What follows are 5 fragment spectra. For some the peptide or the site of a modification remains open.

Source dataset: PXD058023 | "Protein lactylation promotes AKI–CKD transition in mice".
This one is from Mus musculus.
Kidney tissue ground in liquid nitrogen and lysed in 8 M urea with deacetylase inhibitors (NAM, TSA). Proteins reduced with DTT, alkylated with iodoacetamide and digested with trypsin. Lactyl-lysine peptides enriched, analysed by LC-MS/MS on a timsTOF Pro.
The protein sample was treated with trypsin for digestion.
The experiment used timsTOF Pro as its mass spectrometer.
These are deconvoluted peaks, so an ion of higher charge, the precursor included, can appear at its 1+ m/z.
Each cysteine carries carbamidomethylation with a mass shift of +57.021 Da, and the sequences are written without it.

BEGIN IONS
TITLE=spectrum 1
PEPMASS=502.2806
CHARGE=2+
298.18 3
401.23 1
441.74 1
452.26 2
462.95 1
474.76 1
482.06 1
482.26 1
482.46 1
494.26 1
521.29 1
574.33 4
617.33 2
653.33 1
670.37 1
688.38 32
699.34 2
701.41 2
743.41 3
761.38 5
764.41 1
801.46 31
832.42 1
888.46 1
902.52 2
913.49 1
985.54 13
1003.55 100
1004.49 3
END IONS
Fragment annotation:
574.33,y4
688.38,y5 +N
801.46,y6 +I
401.23,y6++
902.52,y7 +T
298.18,b3-H2O
1003.55,precursor
Peptide candidates:
#1 TTINK[hydroxyisobutyryl]NAR | moderate, 80%

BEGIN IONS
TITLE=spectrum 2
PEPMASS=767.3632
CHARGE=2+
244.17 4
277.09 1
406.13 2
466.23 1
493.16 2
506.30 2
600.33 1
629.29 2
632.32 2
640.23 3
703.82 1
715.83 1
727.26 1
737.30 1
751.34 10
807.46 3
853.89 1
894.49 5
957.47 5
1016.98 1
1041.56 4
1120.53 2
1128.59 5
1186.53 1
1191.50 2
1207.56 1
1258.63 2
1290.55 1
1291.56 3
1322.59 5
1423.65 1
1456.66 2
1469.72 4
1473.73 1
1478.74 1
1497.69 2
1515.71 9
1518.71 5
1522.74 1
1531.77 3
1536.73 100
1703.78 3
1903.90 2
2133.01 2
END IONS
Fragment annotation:
244.17,y2 +PK
506.30,y4 +YV
807.46,y6 +SK[hydroxyisobutyryl]
894.49,y7 +S
1041.56,y8 +F
1128.59,y9 +S
277.09,b2 +M[Oxidation]E
406.13,b3 +E
493.16,b4 +S
640.23,b5 +F
727.26,b6 +S
1290.55,b10
Peptide candidates:
#1 M[Oxidation]EESFSSK[hydroxyisobutyryl]YVPK | high, 85%
Taxon: Mus musculus

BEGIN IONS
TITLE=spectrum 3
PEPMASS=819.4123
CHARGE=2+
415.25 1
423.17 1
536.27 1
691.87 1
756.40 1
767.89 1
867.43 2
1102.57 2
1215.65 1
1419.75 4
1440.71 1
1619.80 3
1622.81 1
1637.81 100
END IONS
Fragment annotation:
1102.57,y8
1215.65,y9 +I
1419.75,y11 +GF
423.17,b4
1637.81,precursor
Peptide candidates:
#1 SMGFIGHYLDQK[hydroxyisobutyryl]R | very low, 35%

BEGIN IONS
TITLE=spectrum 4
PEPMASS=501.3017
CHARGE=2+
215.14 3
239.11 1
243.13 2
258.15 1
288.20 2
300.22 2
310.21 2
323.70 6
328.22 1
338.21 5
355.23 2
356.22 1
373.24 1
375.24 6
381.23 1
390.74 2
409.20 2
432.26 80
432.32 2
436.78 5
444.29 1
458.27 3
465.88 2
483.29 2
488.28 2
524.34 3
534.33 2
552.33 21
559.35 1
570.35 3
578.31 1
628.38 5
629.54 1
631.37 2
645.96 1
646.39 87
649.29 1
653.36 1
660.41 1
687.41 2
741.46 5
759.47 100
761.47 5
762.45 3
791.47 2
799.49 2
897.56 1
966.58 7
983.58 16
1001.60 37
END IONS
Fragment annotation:
288.20,y2 +LR
375.24,y3 +S
432.26,y4 +G
646.39,y5 +K[hydroxyisobutyryl]
323.70,y5++
759.47,y6 +L
436.78,y7++ +L
243.13,b2 +EL
356.22,b3 +L
570.35,b4 +K[hydroxyisobutyryl]
628.38,y5-H2O
741.46,y6-H2O
338.21,b3-H2O
552.33,b4-H2O
215.14,a2
328.22,a3
1001.60,precursor
258.15,GSL internal
Peptide candidates:
#1 ELLK[hydroxyisobutyryl]GSLR | high, 90%
Taxon: Mus musculus

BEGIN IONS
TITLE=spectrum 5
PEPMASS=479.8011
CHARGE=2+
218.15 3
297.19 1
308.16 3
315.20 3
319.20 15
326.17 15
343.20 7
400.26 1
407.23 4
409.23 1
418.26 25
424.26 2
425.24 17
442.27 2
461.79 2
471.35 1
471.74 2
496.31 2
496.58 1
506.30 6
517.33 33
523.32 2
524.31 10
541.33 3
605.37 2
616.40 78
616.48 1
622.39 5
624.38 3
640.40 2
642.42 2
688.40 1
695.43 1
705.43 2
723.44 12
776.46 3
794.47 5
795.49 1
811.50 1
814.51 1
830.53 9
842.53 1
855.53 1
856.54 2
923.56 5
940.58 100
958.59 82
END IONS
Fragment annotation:
218.15,y2 +AK
319.20,y3 +T
418.26,y4 +V
517.33,y5 +V
616.40,y6 +V
830.53,y7 +K[hydroxyisobutyryl]
343.20,b2 +QK[hydroxyisobutyryl]
442.27,b3 +V
541.33,b4 +V
640.40,b5 +V
400.26,y4-H2O
326.17,b2-NH3
424.26,b3-H2O
425.24,b3-NH3
523.32,b4-H2O
524.31,b4-NH3
622.39,b5-H2O
723.44,b6-H2O
794.47,b7-H2O
315.20,a2
958.59,precursor
Peptide candidates:
#1 QK[hydroxyisobutyryl]VVVTAK | high, 90%